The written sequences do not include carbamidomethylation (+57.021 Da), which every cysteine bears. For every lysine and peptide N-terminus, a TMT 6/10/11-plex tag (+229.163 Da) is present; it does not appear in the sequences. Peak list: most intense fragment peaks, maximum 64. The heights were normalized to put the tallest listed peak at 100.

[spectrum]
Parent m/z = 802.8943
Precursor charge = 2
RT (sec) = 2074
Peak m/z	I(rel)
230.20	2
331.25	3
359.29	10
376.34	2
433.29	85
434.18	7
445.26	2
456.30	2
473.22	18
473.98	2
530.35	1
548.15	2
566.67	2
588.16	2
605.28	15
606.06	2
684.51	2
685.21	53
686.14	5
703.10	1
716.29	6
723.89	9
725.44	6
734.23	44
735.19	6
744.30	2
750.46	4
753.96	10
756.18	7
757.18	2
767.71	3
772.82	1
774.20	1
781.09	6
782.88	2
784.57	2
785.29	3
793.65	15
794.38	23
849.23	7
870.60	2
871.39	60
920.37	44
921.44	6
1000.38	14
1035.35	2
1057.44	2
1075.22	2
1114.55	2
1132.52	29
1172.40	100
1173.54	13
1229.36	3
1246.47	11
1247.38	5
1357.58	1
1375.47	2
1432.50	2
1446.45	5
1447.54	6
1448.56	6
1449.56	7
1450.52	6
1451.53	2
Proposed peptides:
1. ENPDADEGDGK, 99%
Modified residues: only the fixed ones | Formula: C60[13C]8H107N15[15N]2O27 | Calculated monoisotopic mass: 1603.7731 Da | Bonds covered: 10 of 10 | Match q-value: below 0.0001 | Protein: Signal-induced proliferation-associated 1-like protein 2 (Sipa1l2, Q80TE4) | Protein's organism: Mus musculus | Observed mass: 1603.774 Da | Order not fixed by the main ion series: none
Assignments:
| m/z | ion |
|---|---|
| 1172.40 | b9 |
| 433.29 | y2 |
| 871.39 | b6 |
| 685.21 | b4 |
| 734.23 | y5 |
| 920.37 | y7 |
| 1132.52 | y9 |
| 473.22 | b2 |
| 605.28 | y4 |
| 793.65 | precursor-H2O 2+ |
| 1000.38 | b7 |
| 1173.54 | b9 iso1 |
| 1246.47 | y10 |
| 359.29 | b1 or y1-NH3 |
| 434.18 | y2 iso1 |
| 849.23 | y6 |
| 756.18 | b5 |
| 921.44 | y7 iso1 |
| 735.19 | y5 iso1 |
| 716.29 | y5-H2O |
| 686.14 | b4 iso1 |
| 1247.38 | y10 iso1 |
| 331.25 | a1 |
| 1229.36 | b10 |
| 445.26 | a2 |
| 1114.55 | y9-H2O |
| 376.34 | y1 |
| 566.67 | y9 2+ |
| 1035.35 | y8 |
| 1057.44 | b8 |
| 757.18 | b5 iso1 |

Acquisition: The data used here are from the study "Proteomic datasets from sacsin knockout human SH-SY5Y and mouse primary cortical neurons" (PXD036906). Sample origin: Mus musculus. Proteins were subjected to digestion with trypsin. Fragmented using CID. The fragment scans are low resolution (about ±0.5 m/z).